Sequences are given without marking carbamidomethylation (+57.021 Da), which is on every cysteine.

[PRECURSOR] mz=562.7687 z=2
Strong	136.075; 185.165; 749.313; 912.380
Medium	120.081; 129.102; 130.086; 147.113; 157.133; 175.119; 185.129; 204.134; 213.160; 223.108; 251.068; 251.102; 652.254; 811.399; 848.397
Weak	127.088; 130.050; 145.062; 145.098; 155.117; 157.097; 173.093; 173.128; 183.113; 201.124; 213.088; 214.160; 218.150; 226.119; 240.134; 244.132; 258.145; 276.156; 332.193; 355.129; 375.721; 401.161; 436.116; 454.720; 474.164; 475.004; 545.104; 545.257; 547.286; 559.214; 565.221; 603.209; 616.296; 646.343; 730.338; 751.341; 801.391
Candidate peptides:
* LVYPSCEEK	secure
Modified residues: only the fixed ones; Calculated mass: 1123.5220 Da; Precursor mass error: +0.8 ppm; Share of listed intensity explained: 56%; Bonds covered: 6 of 8; From protein: Complement factor H-related protein 2 (CFHR2, P36980); Protein positions: 262-270; Species: Homo sapiens; Observed mass: 1123.523 Da; Residues whose order the peaks leave open: L1-V2, C6-E7
Explained peaks:
m/z 749.313: y6
m/z 136.075: imm. Y
m/z 912.380: y7
m/z 185.165: a2
m/z 129.102: y1-H2O
m/z 213.160: b2
m/z 147.113: y1
m/z 130.086: y1-NH3
m/z 652.254: y5
m/z 474.164: internal PSCE
m/z 258.145: y2-H2O
m/z 565.221: y4
m/z 276.156: y2
m/z 603.209: internal PSCEE

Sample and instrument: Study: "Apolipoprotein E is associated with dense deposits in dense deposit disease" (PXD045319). The sample was sourced from Homo sapiens. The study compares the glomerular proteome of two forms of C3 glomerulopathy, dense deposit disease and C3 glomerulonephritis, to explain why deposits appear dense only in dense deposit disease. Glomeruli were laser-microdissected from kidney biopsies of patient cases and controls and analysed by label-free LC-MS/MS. Sample details: material: laser-microdissected glomeruli (FFPE kidney biopsy). For digestion, trypsin was used.